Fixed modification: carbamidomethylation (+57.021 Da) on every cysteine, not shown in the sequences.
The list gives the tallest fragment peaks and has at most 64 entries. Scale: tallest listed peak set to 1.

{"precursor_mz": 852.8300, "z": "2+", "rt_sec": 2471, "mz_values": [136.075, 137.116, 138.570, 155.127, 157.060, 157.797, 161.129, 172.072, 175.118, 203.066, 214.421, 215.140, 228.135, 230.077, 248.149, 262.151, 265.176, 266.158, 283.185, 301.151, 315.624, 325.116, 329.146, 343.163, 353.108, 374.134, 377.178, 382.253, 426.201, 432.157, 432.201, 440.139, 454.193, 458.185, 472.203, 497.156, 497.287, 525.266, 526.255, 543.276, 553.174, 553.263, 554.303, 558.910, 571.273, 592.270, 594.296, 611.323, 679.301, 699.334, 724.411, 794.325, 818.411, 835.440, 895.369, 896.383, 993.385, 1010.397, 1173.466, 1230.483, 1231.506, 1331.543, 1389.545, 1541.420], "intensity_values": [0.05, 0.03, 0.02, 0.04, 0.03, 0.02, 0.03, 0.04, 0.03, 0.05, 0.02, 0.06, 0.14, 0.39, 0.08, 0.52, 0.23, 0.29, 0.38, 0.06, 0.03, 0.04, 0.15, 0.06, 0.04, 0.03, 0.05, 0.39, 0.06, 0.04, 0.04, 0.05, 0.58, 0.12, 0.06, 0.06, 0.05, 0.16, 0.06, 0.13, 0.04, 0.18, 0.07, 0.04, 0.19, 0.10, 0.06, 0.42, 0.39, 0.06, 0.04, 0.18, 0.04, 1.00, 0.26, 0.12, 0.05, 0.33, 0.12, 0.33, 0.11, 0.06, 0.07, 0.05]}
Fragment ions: 136.08 imm. Y, 175.12 y1, 203.07 b2, 262.15 y2, 374.13 b4, 377.18 y3, 592.27 y5, 679.30 y6, 794.33 y7, 895.37 y8, 993.39 y9-NH3, 1010.40 y9, 1173.47 y10, 1230.48 y11, 1331.54 y12
Call: SDNGTGYDTDSSQDSR (0.99)
Modifications: none
Chemical formula: C64H97N21O34
Source protein: Ubiquitin carboxyl-terminal hydrolase 53 (USP53, Q70EK8)
Protein positions: 552-567
Taxon: Homo sapiens
Measured neutral mass: 1703.645 Da
Residues whose order the peaks leave open: S1-D2, N3-G4, S12-Q13

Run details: Organism(s): Homo sapiens. The study compares proteomes of primary endometrial stromal cells to understand the molecular changes of endometriosis. Ectopic stromal cells from endometriotic lesions, eutopic stromal cells from women with endometriosis and eutopic stromal cells from control women were cultured and quantified against a spike-in SILAC standard. Each sample was fractionated and measured in several runs. Recorded for this sample: material: eutopic endometrial stromal cells; method: SILAC spike-in standard, Q Exactive LC-MS/MS. Peptides were produced with trypsin as the protease. MS/MS fragmentation: HCD.